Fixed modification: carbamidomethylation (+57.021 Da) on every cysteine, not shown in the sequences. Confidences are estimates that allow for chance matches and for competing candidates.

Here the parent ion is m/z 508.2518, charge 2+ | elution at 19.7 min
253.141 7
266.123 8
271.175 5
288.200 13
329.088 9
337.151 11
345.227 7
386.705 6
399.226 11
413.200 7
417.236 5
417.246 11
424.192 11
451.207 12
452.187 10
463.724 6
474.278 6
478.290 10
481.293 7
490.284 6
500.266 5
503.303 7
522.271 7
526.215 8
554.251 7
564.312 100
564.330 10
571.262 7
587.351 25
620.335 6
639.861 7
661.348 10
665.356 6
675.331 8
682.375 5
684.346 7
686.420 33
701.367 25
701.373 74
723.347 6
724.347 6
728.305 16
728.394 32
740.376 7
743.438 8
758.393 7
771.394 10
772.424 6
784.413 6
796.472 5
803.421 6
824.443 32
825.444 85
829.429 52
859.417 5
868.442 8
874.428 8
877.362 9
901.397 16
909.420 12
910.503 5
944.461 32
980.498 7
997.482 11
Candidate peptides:
* ADGAHFELR [near certain]
PTMs: none | Formula: C44H66N14O14 | Theoretical neutral mass: 1014.4883 Da | Mass error: +0.7 ppm | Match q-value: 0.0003 | Taxon: Mus musculus | Precursor neutral mass: 1014.489 Da
Fragment ions:
266.123,int GAH
271.175,y2-NH3
288.200,y2
386.705,y6^2
417.246,y3
424.192,a5
452.187,b5
463.724,y8-H2O^2
564.312,y4
684.346,y5-NH3
701.373,y5
728.305,b7
772.424,y6
829.429,y7
944.461,y8

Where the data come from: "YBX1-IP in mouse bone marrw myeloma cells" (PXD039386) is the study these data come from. Biological source: Mus musculus. Protease used: trypsin. Instrument: Q Exactive HF, CID.